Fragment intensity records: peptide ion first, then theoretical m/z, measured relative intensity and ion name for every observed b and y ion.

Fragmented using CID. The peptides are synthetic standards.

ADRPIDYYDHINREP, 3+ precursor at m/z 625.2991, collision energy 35
343.17 10 [b(3)]
383.20 48 [y(6)²⁺]
401.21 10 [y(3)]
416.20 3 [b(7)²⁺]
440.72 17 [y(7)²⁺]
497.74 7 [b(8)²⁺]
515.26 76 [y(4)]
522.25 10 [y(8)²⁺]
553.31 10 [b(5)]
555.25 10 [b(9)²⁺]
603.78 90 [y(9)²⁺]
628.34 7 [y(5)]
668.34 100 [b(6)]
680.32 17 [b(11)²⁺]
737.34 10 [b(12)²⁺]
765.40 28 [y(6)]
766.36 28 [y(12)²⁺]
815.39 10 [b(13)²⁺]
831.40 24 [b(7)]
880.43 48 [y(7)]
994.46 10 [b(8)]
1109.49 41 [b(9)]

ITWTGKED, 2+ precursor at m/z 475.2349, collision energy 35
215.14 39 [b(2)]
344.19 6 [b(6)²⁺]
368.17 25 [y(6)²⁺]
401.22 8 [b(3)]
408.72 8 [b(7)²⁺]
418.69 8 [y(7)²⁺]
448.20 33 [y(4)]
502.27 11 [b(4)]
549.25 25 [y(5)]
687.38 3 [b(6)]
735.33 100 [y(6)]
816.43 8 [b(7)]
836.38 8 [y(7)]

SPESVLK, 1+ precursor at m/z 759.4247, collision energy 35
260.20 14 [y(2)]
314.13 33 [b(3)]
359.27 16 [y(3)]
401.17 23 [b(4)]
446.30 100 [y(4)]
500.24 82 [b(5)]
575.34 39 [y(5)]
613.32 89 [b(6)]
672.39 19 [y(6)]